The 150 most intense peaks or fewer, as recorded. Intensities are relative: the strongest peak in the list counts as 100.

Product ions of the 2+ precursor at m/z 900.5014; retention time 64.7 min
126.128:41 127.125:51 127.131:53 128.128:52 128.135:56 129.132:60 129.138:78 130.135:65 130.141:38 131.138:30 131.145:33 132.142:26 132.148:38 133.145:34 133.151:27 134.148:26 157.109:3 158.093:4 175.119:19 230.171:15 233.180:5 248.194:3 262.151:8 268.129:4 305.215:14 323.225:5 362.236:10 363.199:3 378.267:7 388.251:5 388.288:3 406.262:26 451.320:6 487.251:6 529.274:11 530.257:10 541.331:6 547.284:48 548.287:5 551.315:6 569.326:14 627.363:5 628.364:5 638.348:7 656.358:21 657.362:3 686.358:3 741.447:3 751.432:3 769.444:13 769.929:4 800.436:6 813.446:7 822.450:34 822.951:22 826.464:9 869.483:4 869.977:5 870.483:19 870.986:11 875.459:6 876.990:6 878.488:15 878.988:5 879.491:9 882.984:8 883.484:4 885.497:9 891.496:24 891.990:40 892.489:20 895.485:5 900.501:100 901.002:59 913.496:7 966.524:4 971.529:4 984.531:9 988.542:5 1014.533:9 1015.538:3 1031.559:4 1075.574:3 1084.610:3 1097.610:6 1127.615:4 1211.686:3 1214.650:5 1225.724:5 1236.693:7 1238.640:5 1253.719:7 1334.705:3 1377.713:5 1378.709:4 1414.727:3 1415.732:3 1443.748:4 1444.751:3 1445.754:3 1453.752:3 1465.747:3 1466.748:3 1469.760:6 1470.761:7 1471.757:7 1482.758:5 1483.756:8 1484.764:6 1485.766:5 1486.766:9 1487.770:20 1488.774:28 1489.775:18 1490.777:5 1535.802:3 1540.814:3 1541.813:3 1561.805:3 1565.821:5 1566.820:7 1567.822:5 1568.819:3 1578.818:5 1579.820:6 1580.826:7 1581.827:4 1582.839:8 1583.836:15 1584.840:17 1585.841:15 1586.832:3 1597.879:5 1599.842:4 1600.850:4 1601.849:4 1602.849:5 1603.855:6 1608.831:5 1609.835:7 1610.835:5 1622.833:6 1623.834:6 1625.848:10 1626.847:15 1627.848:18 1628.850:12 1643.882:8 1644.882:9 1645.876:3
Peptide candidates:
* (+304.21)-TYSLGSALRPSTSR, 0.99
Mods: a TMTpro tag on the N-terminus | Elemental formula: C71[13C]7H131N21[15N]2O25 | Precursor mass error: +1.1 ppm | Bonds covered: 12 of 13 | From protein: Vimentin (Vim, P20152) | Protein's organism: Mus musculus | Measured neutral mass: 1798.988 Da | Order taken from the database: P10-S11
Fragment assignments:
126.13: reporter
127.13: reporter
127.13: reporter
128.13: reporter
128.14: reporter
129.13: reporter
129.14: reporter
130.14: reporter
130.14: reporter
131.14: reporter
131.15: reporter
132.14: reporter
132.15: reporter
133.15: reporter
133.15: reporter
134.15: reporter
157.11: y1-H2O
158.09: y1-NH3
175.12: y1
262.15: y2
305.22: tag ion
363.20: y3
378.27: a1
406.26: b1
529.27: y5-H2O
530.26: y5-NH3
541.33: a2
547.28: y5
548.29: y5 13C
551.32: b2-H2O
569.33: b2
627.36: b9²⁺
638.35: b3-H2O
656.36: b3
657.36: b3 13C
686.36: y6-NH3
741.45: a4
751.43: b4-H2O
769.44: b4
769.93: b12²⁺
813.45: b13²⁺
826.46: b5
870.48: y8-NH3
885.50: a6
891.50: parent-H2O²⁺
891.99: parent-NH3²⁺
892.49: parent-NH3²⁺ 13C
895.49: b6-H2O
900.50: parent²⁺
901.00: parent²⁺ 13C
913.50: b6
966.52: b7-H2O
984.53: b7
1014.53: y10-NH3
1015.54: y10-NH3 13C
1031.56: y10
1097.61: b8
1127.62: y11-NH3
1214.65: y12-NH3
1225.72: a9
1236.69: b9-NH3
1253.72: b9
1377.71: y13-NH3
1378.71: y13-NH3 13C

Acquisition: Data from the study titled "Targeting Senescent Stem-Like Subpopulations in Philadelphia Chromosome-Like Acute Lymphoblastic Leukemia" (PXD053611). Sample from Mus musculus. Sample details: run type: fraction series; material: leukemia cells from xenograft; health: CRLF2-rearranged Ph-like B-cell acute lymphoblastic leukemia; treatment: ruxolitinib in vivo; extract: TiO2 phosphopeptide enrichment; mixed channels: ruxolitinib 0, 3, 7, 28, 56 days in two xenograft models; fraction: 20. Proteins were proteolysed with trypsin. Spectra were recorded on Q Exactive HF using HCD fragmentation.